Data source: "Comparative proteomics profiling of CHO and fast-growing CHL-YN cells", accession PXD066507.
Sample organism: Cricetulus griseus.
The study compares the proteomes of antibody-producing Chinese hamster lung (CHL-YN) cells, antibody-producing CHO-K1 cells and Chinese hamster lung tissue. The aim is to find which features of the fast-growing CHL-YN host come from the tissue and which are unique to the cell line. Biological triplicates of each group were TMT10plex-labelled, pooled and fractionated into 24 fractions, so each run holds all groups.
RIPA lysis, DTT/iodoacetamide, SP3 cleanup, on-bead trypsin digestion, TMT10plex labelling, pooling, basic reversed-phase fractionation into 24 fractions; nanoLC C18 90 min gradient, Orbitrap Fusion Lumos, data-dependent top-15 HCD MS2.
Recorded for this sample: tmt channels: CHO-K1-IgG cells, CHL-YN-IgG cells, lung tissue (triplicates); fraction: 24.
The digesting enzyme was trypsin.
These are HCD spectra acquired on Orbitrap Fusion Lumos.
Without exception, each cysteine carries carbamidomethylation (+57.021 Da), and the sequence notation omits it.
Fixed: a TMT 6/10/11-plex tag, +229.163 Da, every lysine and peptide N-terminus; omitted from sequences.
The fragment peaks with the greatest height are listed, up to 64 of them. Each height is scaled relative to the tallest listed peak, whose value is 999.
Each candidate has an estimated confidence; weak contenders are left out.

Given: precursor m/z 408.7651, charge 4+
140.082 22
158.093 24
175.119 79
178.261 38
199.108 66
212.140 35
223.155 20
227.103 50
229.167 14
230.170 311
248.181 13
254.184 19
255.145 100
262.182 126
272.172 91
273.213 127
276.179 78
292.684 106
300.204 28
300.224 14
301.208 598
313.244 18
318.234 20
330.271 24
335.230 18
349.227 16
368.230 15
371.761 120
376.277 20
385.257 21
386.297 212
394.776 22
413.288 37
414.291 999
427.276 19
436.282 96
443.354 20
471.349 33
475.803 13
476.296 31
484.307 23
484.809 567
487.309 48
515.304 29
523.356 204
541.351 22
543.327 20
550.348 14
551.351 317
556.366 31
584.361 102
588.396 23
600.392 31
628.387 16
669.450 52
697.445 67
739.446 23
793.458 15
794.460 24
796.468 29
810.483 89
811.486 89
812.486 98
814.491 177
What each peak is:
mz,ion
175.119,y1 +R
272.172,y2 +P
385.257,y3 +L
371.761,y4++ +K
436.282,y5++ +E
484.809,y6++ +P
541.351,y7++ +I
301.208,b1 +A
414.291,b2 +L
551.351,b3 +H
276.179,b3++
158.093,y1-NH3
255.145,y2-NH3
368.230,y3-NH3
427.276,y5-H2O++
475.803,y6-H2O++
476.296,y6-NH3++
273.213,a1
386.297,a2
523.356,a3
199.108,int(PE-CO)
227.103,int(PE)
443.354,int(KL-CO)
471.349,int(KL)
487.309,int(EK)
584.361,int(PEK)
600.392,int(EKL)
697.445,int(IPEK)
230.170,cleaved tag
Best candidate: ALHIPEKLPR (0.99)
PTMs: only the fixed ones | Chemical formula: C70[13C]8H132N18[15N]2O17 | Error: +1.5 ppm | Matched intensity: 77% | Backbone bonds with an ion: 9 of 9 | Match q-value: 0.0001 | Measured neutral mass: 1631.031 Da | Residues the ladder does not order: none